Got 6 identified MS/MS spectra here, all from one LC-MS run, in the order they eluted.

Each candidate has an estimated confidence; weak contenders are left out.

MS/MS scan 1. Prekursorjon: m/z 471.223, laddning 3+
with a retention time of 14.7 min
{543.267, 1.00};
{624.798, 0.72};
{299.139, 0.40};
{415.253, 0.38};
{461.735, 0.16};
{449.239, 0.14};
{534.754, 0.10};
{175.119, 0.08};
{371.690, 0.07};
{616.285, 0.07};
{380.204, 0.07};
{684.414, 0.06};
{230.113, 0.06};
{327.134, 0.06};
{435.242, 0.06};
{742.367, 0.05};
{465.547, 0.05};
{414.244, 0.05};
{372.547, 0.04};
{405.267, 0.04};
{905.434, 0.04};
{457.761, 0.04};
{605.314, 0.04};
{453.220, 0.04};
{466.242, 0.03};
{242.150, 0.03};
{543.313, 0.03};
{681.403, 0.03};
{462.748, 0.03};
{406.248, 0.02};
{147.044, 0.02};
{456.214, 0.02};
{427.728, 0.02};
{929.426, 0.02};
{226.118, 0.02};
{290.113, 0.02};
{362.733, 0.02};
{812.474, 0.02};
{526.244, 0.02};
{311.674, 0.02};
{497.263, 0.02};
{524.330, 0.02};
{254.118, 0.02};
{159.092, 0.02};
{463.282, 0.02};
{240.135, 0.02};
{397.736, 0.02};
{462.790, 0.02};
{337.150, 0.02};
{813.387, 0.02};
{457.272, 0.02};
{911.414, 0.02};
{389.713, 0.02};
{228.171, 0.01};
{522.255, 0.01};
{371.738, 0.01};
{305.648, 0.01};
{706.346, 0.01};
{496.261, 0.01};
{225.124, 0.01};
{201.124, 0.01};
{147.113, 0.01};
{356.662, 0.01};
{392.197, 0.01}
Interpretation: YYYYHRQYR
Assignment confidence: 99%
Formula: C68H86N18O16; Bonds covered: 7 of 8; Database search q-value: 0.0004; Protein: NADH dehydrogenase [ubiquinone] 1 beta subcomplex subunit 10 (NDUFB10, O96000); Location: 55-63
Ion assignments:
- y7^2, 543.267
- y8^2, 624.798
- a2, 299.139
- y6^2, 461.735
- y7-NH3^2, 534.754
- y1, 175.119
- y5-NH3^2, 371.690
- y8-NH3^2, 616.285
- y5^2, 380.204
- b2, 327.134
- y5-NH3, 742.367
- p-NH3^3, 465.547
- y6-NH3, 905.434
- y4-NH3, 605.314
- y6-NH3^2, 453.220
- y3, 466.242
- y4^2, 311.674

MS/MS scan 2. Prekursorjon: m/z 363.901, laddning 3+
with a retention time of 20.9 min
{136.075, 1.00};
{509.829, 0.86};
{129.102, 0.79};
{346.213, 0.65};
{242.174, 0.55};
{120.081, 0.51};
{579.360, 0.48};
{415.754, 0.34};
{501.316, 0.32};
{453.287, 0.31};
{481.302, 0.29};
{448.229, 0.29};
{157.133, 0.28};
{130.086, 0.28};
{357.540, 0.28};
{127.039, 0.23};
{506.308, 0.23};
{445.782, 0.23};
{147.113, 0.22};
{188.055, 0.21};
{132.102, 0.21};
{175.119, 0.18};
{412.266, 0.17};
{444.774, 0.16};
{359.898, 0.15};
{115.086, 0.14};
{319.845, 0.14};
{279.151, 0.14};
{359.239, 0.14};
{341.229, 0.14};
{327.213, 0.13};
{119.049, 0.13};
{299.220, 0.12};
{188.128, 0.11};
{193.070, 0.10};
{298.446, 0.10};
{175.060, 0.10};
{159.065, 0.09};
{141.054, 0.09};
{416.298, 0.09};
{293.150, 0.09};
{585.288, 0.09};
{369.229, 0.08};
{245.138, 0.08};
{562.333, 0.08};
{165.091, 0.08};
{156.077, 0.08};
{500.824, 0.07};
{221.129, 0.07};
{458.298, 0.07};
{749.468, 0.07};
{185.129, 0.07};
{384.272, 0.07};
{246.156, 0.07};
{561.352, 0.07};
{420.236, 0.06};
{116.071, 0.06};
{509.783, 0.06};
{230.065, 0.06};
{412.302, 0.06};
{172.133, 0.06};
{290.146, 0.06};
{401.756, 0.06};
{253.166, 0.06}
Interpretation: ALRAVYRLK
Assignment confidence: 99%
Formula: C50H88N16O11; Bonds covered: 8 of 8; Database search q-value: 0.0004; Protein: Threonylcarbamoyl-AMP synthase (YRDC, Q86U90); Location: 102-110
Ion assignments:
- imm Y, 136.075
- y8^2, 509.829
- y1-H2O, 129.102
- y4, 579.360
- b7^2, 415.754
- y8-NH3^2, 501.316
- y7^2, 453.287
- a2, 157.133
- y1-NH3, 130.086
- y1, 147.113
- b4, 412.266
- y7-NH3^2, 444.774
- b3, 341.229
- int. RAV, 327.213
- y3, 416.298
- y4-NH3, 562.333
- y6, 749.468
- b2, 185.129
- a4, 384.272
- y4-H2O, 561.352

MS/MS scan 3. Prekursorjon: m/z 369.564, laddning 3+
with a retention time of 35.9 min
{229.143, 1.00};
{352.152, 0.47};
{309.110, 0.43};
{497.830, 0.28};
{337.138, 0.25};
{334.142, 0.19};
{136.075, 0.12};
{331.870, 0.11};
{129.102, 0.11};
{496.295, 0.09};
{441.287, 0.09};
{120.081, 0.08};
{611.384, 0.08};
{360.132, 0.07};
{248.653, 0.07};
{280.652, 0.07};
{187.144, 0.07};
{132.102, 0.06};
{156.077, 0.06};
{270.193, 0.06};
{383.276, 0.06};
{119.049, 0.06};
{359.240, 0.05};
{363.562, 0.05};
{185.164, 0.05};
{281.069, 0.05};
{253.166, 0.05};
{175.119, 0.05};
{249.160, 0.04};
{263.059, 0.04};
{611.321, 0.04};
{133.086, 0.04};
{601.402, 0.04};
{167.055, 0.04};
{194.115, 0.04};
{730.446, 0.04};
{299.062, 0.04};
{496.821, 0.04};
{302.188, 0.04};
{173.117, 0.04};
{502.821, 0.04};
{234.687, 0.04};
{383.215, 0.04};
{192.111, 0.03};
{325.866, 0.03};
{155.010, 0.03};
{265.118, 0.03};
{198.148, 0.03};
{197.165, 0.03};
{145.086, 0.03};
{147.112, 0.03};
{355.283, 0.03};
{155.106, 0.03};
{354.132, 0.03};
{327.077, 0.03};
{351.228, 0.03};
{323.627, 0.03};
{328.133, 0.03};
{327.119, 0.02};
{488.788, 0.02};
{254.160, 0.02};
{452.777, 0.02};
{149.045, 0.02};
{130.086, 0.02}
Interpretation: LRLLDHRAL
Assignment confidence: 90%
Formula: C49H87N17O12; Bonds covered: 8 of 8; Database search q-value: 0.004; Protein: Interleukin-17 receptor A (IL17RA, Q96F46); Location: 33-41
Ion assignments:
- y8^3, 331.870
- y4, 496.295
- b5, 611.384
- y4^2, 248.653
- y1, 132.102
- b2, 270.193
- b3, 383.276
- y3, 359.240
- p-H2O^3, 363.562
- b2-NH3, 253.166
- y5, 611.321
- a3, 355.283
- y8-NH3^2, 488.788
- b7^2, 452.777

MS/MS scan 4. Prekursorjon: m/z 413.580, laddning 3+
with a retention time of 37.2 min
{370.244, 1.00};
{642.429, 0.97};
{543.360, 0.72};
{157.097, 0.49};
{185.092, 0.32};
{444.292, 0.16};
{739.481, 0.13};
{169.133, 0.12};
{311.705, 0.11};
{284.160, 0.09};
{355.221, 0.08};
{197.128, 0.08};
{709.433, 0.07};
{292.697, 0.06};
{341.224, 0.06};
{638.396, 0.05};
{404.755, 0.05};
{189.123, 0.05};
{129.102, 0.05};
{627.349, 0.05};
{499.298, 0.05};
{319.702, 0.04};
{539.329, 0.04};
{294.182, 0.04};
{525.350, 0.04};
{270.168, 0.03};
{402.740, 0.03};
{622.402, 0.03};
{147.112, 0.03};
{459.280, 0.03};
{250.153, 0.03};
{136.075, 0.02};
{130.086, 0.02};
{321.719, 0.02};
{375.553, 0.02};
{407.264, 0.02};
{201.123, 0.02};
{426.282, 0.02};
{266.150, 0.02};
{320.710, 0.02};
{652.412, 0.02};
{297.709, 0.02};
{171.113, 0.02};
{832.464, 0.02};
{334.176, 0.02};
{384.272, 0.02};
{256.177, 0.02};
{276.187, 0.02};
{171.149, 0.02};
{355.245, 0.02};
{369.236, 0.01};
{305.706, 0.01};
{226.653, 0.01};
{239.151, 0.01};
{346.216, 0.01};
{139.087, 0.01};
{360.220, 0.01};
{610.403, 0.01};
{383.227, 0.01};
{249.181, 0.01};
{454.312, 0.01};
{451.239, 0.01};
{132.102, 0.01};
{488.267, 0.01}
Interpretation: RVKDIGYIFK
Assignment confidence: 90%
Formula: C59H95N15O14; Bonds covered: 7 of 9; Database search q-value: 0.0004; Protein: Retinoblastoma-associated protein (RB1, P06400); Location: 418-427
Ion assignments:
- y1-H2O, 129.102
- y5, 627.349
- b4, 499.298
- y2, 294.182
- y1, 147.112
- b4^2, 250.153
- imm Y, 136.075
- y1-NH3, 130.086
- y3, 407.264
- b7, 832.464
- b3, 384.272
- b2, 256.177
- b2-NH3, 239.151
Likely interfering peptide: SPVVRVAV, 2+, precursor 413.76. Ions: b2 185.092, y2 189.123, b3 284.160, b4 383.227, y4 444.292, b5 539.329, y5 543.360, b6 638.396, y6 642.429, b7 709.433, y7 739.481

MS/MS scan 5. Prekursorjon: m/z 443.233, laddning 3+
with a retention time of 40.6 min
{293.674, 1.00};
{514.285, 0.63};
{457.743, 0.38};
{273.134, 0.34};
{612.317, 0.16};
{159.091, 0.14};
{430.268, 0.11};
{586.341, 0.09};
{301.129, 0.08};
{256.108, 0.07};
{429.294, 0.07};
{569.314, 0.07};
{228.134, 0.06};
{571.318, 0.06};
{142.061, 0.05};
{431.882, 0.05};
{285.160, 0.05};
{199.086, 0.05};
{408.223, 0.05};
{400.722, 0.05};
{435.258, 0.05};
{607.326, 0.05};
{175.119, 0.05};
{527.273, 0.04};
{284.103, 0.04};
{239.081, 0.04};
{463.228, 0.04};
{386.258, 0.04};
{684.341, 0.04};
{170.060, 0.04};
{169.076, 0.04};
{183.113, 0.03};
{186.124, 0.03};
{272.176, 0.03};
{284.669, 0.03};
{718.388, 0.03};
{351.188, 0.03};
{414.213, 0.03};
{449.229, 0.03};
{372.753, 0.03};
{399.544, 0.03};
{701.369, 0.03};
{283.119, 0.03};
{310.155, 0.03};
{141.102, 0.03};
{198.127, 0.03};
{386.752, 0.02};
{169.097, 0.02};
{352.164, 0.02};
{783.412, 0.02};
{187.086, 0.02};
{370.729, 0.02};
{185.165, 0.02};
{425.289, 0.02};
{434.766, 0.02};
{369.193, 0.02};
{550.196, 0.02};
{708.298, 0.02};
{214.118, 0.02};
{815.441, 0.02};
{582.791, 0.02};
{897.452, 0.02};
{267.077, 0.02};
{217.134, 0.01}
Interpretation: NWINVDPSRAR
Assignment confidence: 99%
Formula: C57H90N20O17; Bonds covered: 7 of 10; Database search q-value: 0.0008; Protein: Transmembrane prolyl 4-hydroxylase (P4HTM, Q9NXG6); Location: 456-466
Ion assignments:
- y5^2, 293.674
- y9^2, 514.285
- y8^2, 457.743
- a2, 273.134
- imm W, 159.091
- y5, 586.341
- b2, 301.129
- y5-NH3, 569.314
- int. IN, 228.134
- y5-NH3^2, 285.160
- y7^2, 400.722
- y10^2, 607.326
- y1, 175.119
- b2-NH3, 284.103
- y6-NH3, 684.341
- int. NV-CO, 186.124
- y5-H2O^2, 284.669
- y6^2, 351.188
- b3, 414.213
- y8-NH3^2, 449.229
- y6, 701.369
- b2-H2O, 283.119
- y7-NH3, 783.412
- int. NV, 214.118
- y8-NH3, 897.452

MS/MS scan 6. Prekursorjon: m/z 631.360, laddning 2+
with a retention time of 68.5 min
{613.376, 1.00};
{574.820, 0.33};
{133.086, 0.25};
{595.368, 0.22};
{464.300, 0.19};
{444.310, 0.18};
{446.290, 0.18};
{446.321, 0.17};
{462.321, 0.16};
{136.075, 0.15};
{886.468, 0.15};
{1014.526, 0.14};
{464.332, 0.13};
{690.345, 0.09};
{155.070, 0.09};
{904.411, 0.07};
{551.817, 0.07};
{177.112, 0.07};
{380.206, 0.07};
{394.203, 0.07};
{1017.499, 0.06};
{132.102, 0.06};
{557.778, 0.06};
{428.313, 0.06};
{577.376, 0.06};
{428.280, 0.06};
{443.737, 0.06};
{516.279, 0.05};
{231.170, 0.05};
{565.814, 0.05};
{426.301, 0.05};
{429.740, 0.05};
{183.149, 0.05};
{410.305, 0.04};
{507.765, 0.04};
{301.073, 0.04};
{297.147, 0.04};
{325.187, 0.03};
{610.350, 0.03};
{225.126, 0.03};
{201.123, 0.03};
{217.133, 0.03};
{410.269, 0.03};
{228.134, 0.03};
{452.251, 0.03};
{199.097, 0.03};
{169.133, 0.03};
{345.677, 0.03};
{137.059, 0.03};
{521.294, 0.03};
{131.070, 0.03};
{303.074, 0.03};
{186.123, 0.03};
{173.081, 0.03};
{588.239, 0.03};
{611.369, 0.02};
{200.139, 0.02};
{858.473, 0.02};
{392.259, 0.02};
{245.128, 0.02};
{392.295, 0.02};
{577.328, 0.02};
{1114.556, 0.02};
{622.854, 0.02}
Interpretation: (-17.03)-QPRRWPVQVL
Assignment confidence: 90%
Formula: C59H92N18O13; Bonds covered: 4 of 9; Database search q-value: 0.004; Protein: ADP-ribosylation factor-like protein 6-interacting protein 6 (ARL6IP6, Q8N6S5); Location: 100-109
Ion assignments:
- b7-NH3, 886.468
- b8-NH3, 1014.526
- b5-NH3, 690.345
- b6-NH3^2, 394.203
- y1, 132.102
- b7-NH3^2, 443.737
- b8^2, 516.279
- y2, 231.170
- b9^2, 565.814
- b8-NH3^2, 507.765
- b7^2, 452.251
- b5-NH3^2, 345.677
- b4, 521.294
- p-NH3^2, 622.854

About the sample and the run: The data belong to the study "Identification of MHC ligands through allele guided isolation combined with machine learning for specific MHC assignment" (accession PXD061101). The sample derives from Homo sapiens. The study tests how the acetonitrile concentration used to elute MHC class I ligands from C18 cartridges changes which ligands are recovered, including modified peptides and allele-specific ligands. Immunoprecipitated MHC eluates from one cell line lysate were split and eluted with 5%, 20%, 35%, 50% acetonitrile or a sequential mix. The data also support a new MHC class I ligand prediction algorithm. W6/32 immunoprecipitation of MHC class I from CHAPS lysates, TFA elution, split onto C18 Sep-Pak with 5/20/35/50% ACN or sequential elution, C18 desalting; nanoLC (EASY-nLC 1200, C18-AQ, 44 min) on Orbitrap Exploris 480 / Q Exactive, DDA. Sample details: strain: LP-1; material: cell line MHC class I immunopeptides; extract: sequential acetonitrile elution (mix). The peptides went into the measurement without being digested by a protease. Fragmentation by HCD.